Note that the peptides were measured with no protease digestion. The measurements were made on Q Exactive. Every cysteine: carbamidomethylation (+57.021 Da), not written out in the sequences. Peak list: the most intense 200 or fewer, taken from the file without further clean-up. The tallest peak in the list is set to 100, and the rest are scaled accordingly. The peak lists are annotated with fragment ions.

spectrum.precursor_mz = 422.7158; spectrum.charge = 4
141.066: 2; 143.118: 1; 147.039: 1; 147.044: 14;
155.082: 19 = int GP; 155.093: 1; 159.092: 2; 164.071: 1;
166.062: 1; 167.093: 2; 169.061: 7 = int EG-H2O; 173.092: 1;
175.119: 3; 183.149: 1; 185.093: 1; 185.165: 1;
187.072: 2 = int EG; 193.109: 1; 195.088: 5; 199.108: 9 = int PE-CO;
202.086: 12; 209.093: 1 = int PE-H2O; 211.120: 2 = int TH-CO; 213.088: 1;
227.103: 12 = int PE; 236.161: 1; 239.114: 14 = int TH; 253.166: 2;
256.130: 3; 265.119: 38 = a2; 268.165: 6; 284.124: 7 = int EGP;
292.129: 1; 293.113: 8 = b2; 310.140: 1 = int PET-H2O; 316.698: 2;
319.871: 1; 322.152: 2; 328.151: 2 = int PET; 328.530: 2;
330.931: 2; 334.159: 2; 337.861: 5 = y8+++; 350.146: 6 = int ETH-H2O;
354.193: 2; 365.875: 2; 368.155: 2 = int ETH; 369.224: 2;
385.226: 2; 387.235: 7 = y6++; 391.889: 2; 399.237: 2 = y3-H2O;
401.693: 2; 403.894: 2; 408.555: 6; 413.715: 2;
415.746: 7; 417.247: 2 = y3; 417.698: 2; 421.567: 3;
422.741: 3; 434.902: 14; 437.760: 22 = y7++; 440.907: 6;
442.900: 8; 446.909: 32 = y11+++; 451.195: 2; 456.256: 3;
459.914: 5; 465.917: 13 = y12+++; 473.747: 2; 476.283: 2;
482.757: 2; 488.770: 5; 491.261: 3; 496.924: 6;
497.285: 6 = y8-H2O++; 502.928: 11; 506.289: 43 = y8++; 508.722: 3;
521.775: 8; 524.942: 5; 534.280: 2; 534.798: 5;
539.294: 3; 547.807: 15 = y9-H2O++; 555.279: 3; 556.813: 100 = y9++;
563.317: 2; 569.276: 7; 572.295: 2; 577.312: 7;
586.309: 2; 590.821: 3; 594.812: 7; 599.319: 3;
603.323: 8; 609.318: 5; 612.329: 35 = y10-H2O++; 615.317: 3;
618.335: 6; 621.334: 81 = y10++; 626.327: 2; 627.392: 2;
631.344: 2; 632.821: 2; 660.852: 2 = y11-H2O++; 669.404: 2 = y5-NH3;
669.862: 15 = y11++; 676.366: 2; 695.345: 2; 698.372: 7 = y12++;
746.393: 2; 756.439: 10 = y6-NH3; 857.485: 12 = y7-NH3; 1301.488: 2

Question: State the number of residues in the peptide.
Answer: The peptide is 14 residues long.

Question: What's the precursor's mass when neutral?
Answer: Subtract 1.00728 from the m/z and multiply the result by 4: 1686.834 Da.

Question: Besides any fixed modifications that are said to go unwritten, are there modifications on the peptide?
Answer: No modification to report.

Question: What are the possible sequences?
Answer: YEGPETHTSLRRLE (0.99)

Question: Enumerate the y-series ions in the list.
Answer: y3, y6, y7, y8, y9, y10, y11 and y12.

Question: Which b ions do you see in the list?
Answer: b2.

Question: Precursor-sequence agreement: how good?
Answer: From the calculated m/z, 422.7154, an error of +0.9 ppm follows.

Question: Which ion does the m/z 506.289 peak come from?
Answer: m/z 506.289 represents y8++, namely the last 8 residues (HTSLRRLE), charge 2+.